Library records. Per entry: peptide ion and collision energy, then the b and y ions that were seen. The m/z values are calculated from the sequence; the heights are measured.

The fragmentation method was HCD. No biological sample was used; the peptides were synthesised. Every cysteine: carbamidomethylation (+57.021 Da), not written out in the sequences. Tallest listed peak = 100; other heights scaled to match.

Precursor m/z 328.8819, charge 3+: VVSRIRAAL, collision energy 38
```text
132.102: 100% [y1]
199.144: 8% [b2]
203.139: 29% [y2]
350.235: 9% [y6^2]
356.235: 21% [b6^2]
393.751: 69% [y7^2]
430.277: 93% [y4]
443.285: 86% [y8^2]
543.361: 91% [y5]
```

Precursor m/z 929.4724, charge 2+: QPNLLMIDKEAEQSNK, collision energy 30
```text
226.119: 11% [b2]
261.156: 32% [y2]
348.188: 38% [y3]
476.246: 18% [y4]
566.330: 11% [b5]
605.289: 16% [y5]
676.326: 44% [y6]
703.353: 16% [y12^2]
759.895: 16% [y13^2]
805.369: 32% [y7]
816.917: 18% [y14^2]
865.443: 13% [y15^2]
933.464: 51% [y8]
1048.491: 68% [y9]
1161.575: 94% [y10]
1292.615: 100% [y11]
1405.699: 58% [y12]
```

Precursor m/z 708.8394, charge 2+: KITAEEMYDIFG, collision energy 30
```text
223.108: 100% [y2]
242.186: 3% [b2]
336.192: 3% [y3]
343.234: 4% [b3]
402.202: 1% [b7^2]
414.271: 4% [b4]
483.734: 1% [b8^2]
541.247: 9% [b9^2]
543.314: 9% [b5]
597.789: 1% [b10^2]
672.356: 11% [b6]
803.397: 24% [b7]
966.460: 9% [b8]
1081.487: 92% [b9]
1194.571: 53% [b10]
```

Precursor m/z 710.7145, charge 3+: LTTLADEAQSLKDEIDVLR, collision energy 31
```text
175.119: 4% [y1]
215.139: 25% [b2]
288.203: 2% [y2]
316.187: 4% [b3]
387.271: 7% [y3]
429.271: 2% [b4]
494.277: 2% [y8^2]
500.308: 1% [b5]
502.298: 3% [y4]
594.335: 2% [y10^2]
615.382: 3% [y5]
658.364: 4% [y11^2]
693.883: 9% [y12^2]
744.425: 4% [y6]
758.404: 13% [y13^2]
815.918: 42% [y14^2]
851.436: 100% [y15^2]
859.452: 11% [y7]
907.978: 33% [y16^2]
958.502: 72% [y17^2]
987.547: 8% [y8]
1009.026: 17% [y18^2]
1100.631: 3% [y9]
1187.663: 6% [y10]
1386.759: 2% [y12]
```

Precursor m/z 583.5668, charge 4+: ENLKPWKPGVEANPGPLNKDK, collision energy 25
```text
147.113: 9% [y1]
244.093: 17% [b2]
262.140: 3% [y2]
357.177: 13% [b3]
357.711: 46% [y6^2]
386.222: 1% [y7^2]
390.235: 2% [y3]
434.748: 60% [y8^2]
448.753: 4% [b7^2]
479.256: 100% [y14^3]
485.272: 6% [b4]
488.593: 12% [b13^3]
491.769: 2% [y9^2]
497.279: 2% [b8^2]
504.278: 13% [y4]
520.944: 4% [b14^3]
521.954: 4% [y15^3]
527.288: 2% [y10^2]
539.951: 13% [b15^3]
572.302: 4% [b16^3]
582.325: 1% [b5]
591.809: 3% [y11^2]
616.332: 43% [y17^3]
617.362: 14% [y5]
639.846: 1% [b11^2]
641.344: 1% [y12^2]
659.030: 10% [y18^3]
669.854: 8% [y13^2]
675.364: 8% [b12^2]
696.725: 4% [y19^3]
714.414: 71% [y6]
718.381: 51% [y14^2]
729.052: 12% [b20^3]
732.386: 89% [b13^2]
768.404: 66% [b6]
771.436: 8% [y7]
782.428: 2% [y15^2]
809.423: 15% [b15^2]
868.489: 7% [y8]
896.499: 11% [b7]
923.994: 2% [y17^2]
```

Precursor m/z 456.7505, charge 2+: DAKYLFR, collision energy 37
```text
175.119: 26% [y1]
187.071: 3% [b2]
315.166: 1% [b3]
322.187: 11% [y2]
363.719: 5% [y5^2]
399.237: 2% [y6^2]
435.271: 33% [y3]
478.230: 3% [b4]
591.314: 1% [b5]
598.335: 100% [y4]
726.430: 19% [y5]
797.467: 1% [y6]
```

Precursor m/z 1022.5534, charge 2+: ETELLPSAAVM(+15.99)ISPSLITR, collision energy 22
```text
175.119: 1% [y1]
231.098: 1% [b2]
276.167: 3% [y2]
360.140: 5% [b3]
389.251: 2% [y3]
473.224: 21% [b4]
586.308: 38% [b5]
589.367: 1% [y5]
683.361: 2% [b6]
686.420: 13% [y6]
729.903: 50% [y14^2]
770.393: 1% [b7]
773.452: 15% [y7]
786.445: 12% [y15^2]
841.430: 4% [b8]
842.987: 3% [y16^2]
886.536: 4% [y8]
907.508: 2% [y17^2]
912.467: 5% [b9]
1011.536: 5% [b10]
1033.571: 10% [y9]
1132.639: 7% [y10]
1158.571: 3% [b11]
1203.677: 10% [y11]
1271.655: 7% [b12]
1274.714: 3% [y12]
1358.687: 6% [b13]
1361.746: 2% [y13]
1458.798: 100% [y14]
1571.883: 5% [y15]
1655.856: 1% [b16]
1768.940: 1% [b17]
1869.988: 1% [b18]
```

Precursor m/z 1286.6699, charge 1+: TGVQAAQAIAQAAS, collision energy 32
```text
159.076: 4% [b2]
258.145: 15% [b3]
376.183: 4% [y4]
386.203: 35% [b4]
447.220: 2% [y5]
457.241: 62% [b5]
528.278: 71% [b6]
656.336: 43% [b7]
727.373: 100% [b8]
840.457: 30% [b9]
911.495: 15% [b10]
1039.553: 3% [b11]
1110.590: 5% [b12]
```

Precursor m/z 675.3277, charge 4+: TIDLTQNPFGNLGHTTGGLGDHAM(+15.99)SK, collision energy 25
```text
215.139: 41% [b2]
330.166: 36% [b3]
443.250: 8% [b4]
589.276: 3% [y5]
605.953: 3% [y18^3]
638.304: 54% [y19^3]
672.356: 3% [b6]
676.318: 37% [y20^3]
692.817: 12% [y14^2]
719.004: 27% [y21^3]
752.687: 68% [y22^3]
790.382: 24% [y23^3]
828.724: 100% [y24^3]
834.892: 18% [y17^2]
908.426: 10% [y18^2]
956.952: 91% [y19^2]
1013.974: 44% [y20^2]
1078.003: 10% [y21^2]
1128.527: 10% [y22^2]
```

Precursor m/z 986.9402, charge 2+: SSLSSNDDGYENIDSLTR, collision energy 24
```text
175.071: 7% [b2]
175.119: 21% [y1]
276.167: 39% [y2]
288.155: 18% [b3]
375.187: 32% [b4]
389.251: 16% [y3]
462.219: 6% [b5]
476.283: 45% [y4]
576.262: 9% [b6]
591.310: 100% [y5]
691.289: 19% [b7]
699.313: 3% [y12^2]
704.394: 32% [y6]
756.334: 7% [y13^2]
799.850: 16% [y14^2]
806.316: 17% [b8]
818.437: 70% [y7]
843.366: 48% [y15^2]
863.338: 4% [b9]
899.908: 40% [y16^2]
943.424: 2% [y17^2]
947.479: 90% [y8]
1026.401: 11% [b10]
1110.543: 25% [y9]
1155.444: 10% [b11]
1167.564: 67% [y10]
1269.487: 5% [b12]
1282.591: 47% [y11]
1382.571: 17% [b13]
1397.618: 39% [y12]
1497.598: 7% [b14]
1511.661: 38% [y13]
1584.630: 3% [b15]
1598.693: 45% [y14]
1685.725: 23% [y15]
1697.714: 3% [b16]
1798.761: 3% [b17]
```

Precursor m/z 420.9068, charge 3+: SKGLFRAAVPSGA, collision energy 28
```text
147.076: 71% [y2]
216.134: 12% [b2]
234.108: 7% [y3]
273.156: 2% [b3]
331.161: 15% [y4]
345.208: 1% [b6^2]
380.727: 2% [b7^2]
386.240: 1% [b4]
416.245: 22% [b8^2]
465.780: 100% [b9^2]
494.782: 1% [y10^2]
514.306: 21% [b10^2]
523.293: 2% [y11^2]
533.308: 1% [b5]
557.822: 24% [b11^2]
586.333: 20% [b12^2]
587.341: 2% [y12^2]
689.409: 1% [b6]
760.446: 1% [b7]
831.484: 8% [b8]
930.552: 33% [b9]
988.557: 1% [y10]
```

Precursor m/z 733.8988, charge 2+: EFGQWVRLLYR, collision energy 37
```text
175.119: 100% [y1]
277.118: 18% [b2]
334.140: 5% [b3]
338.182: 23% [y2]
360.729: 3% [y5^2]
410.264: 4% [y6^2]
451.266: 20% [y3]
462.198: 8% [b4]
503.303: 9% [y7^2]
508.769: 1% [b8^2]
564.350: 34% [y4]
567.333: 4% [y8^2]
595.843: 13% [y9^2]
646.843: 1% [b10^2]
648.278: 5% [b5]
669.378: 61% [y10^2]
720.452: 3% [y5]
747.346: 2% [b6]
819.520: 2% [y6]
903.447: 12% [b7]
1005.599: 3% [y7]
1016.531: 8% [b8]
1129.615: 12% [b9]
1190.679: 2% [y9]
1292.679: 12% [b10]
```

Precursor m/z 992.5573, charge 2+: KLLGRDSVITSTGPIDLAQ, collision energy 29
```text
147.076: 42% [y1]
218.114: 21% [y2]
331.198: 4% [y3]
446.225: 5% [y4]
656.361: 14% [y6]
664.880: 12% [b13^2]
683.420: 8% [b6]
713.383: 17% [y7]
769.949: 16% [b15^2]
770.452: 11% [b7]
814.430: 8% [y8]
827.462: 100% [b16^2]
869.520: 17% [b8]
884.004: 36% [b17^2]
901.463: 12% [y9]
919.523: 50% [b18^2]
928.510: 8% [y18^2]
982.604: 36% [b9]
1002.510: 8% [y10]
1083.652: 15% [b10]
1170.684: 8% [b11]
1271.732: 10% [b12]
1328.753: 12% [b13]
```